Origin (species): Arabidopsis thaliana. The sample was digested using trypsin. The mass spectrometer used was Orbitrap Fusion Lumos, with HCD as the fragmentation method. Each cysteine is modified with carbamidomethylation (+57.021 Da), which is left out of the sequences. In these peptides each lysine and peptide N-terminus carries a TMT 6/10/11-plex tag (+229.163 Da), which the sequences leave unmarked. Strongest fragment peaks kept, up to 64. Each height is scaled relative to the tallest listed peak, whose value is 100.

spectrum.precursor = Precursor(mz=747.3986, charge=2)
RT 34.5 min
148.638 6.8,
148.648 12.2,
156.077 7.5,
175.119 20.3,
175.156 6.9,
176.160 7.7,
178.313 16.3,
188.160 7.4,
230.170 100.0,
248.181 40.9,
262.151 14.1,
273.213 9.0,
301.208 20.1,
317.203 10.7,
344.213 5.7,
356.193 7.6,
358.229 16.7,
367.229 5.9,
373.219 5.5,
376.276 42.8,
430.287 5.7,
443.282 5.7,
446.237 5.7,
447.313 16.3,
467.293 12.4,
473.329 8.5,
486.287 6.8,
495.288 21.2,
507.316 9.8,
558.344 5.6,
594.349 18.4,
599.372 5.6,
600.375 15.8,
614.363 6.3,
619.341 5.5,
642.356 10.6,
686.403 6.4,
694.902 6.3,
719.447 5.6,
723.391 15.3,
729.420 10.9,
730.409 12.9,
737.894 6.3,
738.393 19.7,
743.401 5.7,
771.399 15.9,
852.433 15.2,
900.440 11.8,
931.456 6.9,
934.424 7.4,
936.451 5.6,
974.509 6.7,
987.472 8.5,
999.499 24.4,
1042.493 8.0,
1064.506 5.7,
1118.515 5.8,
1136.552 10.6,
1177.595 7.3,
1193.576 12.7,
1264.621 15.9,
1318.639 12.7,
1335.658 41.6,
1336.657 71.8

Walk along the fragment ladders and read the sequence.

The 2+ precursor ion, m/z 747.3986, has neutral mass 1492.783 Da.

y series, C-terminal residue first, counted from water plus a proton (19.018):
y1 376.276: +357.258 = K(+229.16)
y2 507.316: +131.040 = M
y3 594.349: +87.033 = S
y4 723.391: +129.042 = E
y5 852.433: +129.042 = E
y6 999.499: +147.066 = F
y7 1136.552: +137.053 = H
y8 1193.576: +57.024 = G
From the last y ion up to MH+: 300.21 = A with the terminal +229.16

b ions: N-terminus first, starting mass one proton (1.007):
b1 301.208: +300.201 = A with the terminal +229.16
b2 358.229: +57.021 = G
b3 495.288: +137.059 = H
b4 642.356: +147.068 = F
b5 771.399: +129.043 = E
b6 900.440: +129.041 = E
b7 987.472: +87.032 = S
b8 1118.515: +131.043 = M
The gap from the last b ion to the whole peptide (MH+, less water) is 357.26, which corresponds to K(+229.16)

The match is AGHFEESMK (calculated mass 1492.775 Da).

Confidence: 99%
Ions assigned: 230.170 -> cleaved tag | 273.213 -> a1 | 301.208 -> b1 | 358.229 -> b2 | 376.276 -> y1 | 467.293 -> a3 | 495.288 -> b3 | 507.316 -> y2 | 594.349 -> y3 | 614.363 -> a4 | 642.356 -> b4 | 723.391 -> y4 | 738.393 -> parent-H2O++ | 743.401 -> a5 | 771.399 -> b5 | 852.433 -> y5 | 900.440 -> b6 | 987.472 -> b7 | 999.499 -> y6 | 1118.515 -> b8 | 1136.552 -> y7 | 1193.576 -> y8